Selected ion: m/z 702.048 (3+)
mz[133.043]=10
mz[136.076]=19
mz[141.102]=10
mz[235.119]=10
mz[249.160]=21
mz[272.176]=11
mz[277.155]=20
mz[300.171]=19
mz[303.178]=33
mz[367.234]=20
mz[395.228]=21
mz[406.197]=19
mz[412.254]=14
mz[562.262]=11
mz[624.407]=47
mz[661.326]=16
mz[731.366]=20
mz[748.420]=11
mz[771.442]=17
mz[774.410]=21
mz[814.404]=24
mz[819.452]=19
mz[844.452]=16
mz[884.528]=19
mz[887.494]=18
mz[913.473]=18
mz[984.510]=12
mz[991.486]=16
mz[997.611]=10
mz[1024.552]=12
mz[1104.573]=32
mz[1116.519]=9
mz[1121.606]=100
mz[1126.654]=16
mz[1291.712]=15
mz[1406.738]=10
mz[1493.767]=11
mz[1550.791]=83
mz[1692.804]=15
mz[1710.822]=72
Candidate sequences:
1) SRDPSTVAVASTLASLSNLSK: 0.90
Modified residues: none
Molecular formula: C88H154N26O33
Bonds covered: 5 of 20
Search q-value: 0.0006
Precursor neutral mass: 2103.122 Da
Fragment ions: 748.42 [y7]; 819.45 [y8 +A]; 814.40 [b8]; 913.47 [b9 +V]; 984.51 [b10 +A]

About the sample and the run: The analysed material came from Nicotiana benthamiana. Conditions of this sample: material: leaf nuclear fractions and isolated Cajal bodies; extract: fluorescence-activated sorted nuclei and particles, crosslink reversed; method: label-free, Orbitrap Exploris 480, top20 HCD; pooled peak list. Proteolysis was carried out with trypsin. The software merged each recognised isotope cluster into one peak at charge 1.